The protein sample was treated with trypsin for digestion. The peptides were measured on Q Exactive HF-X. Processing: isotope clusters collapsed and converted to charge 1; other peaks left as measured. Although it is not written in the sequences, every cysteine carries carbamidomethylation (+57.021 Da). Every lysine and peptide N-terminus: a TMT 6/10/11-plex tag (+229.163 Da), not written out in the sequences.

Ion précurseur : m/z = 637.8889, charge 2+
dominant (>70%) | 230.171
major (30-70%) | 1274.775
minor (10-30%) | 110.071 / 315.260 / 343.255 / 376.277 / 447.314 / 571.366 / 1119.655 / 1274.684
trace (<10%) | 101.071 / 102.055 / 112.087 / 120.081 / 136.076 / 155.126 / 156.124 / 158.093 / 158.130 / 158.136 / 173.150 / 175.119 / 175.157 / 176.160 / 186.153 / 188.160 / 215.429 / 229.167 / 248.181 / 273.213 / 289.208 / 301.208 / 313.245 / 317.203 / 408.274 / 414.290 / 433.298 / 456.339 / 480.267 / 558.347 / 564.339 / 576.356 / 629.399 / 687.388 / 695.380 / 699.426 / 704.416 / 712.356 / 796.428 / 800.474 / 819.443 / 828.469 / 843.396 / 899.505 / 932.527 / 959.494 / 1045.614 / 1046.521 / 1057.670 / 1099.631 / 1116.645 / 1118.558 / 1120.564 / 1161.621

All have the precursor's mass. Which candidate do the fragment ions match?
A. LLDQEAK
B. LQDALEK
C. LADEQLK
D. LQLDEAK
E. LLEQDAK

The answer is A.

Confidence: high, 90%
Alternatives: LIDQEAK - very low, 5%
Peak assignments for the first candidate: 101.071 -> imm(Q) | 102.055 -> imm(E) | 230.171 -> cleaved tag | 315.260 -> a1 | 343.255 -> b1 | 376.277 -> y1 | 447.314 -> y2 | 456.339 -> b2 | 558.347 -> y3-H2O | 571.366 -> b3 | 576.356 -> y3 | 687.388 -> y4-NH3 | 699.426 -> b4 | 704.416 -> y4 | 800.474 -> a5 | 819.443 -> y5 | 828.469 -> b5 | 899.505 -> b6 | 932.527 -> y6 | 1274.775 -> precursor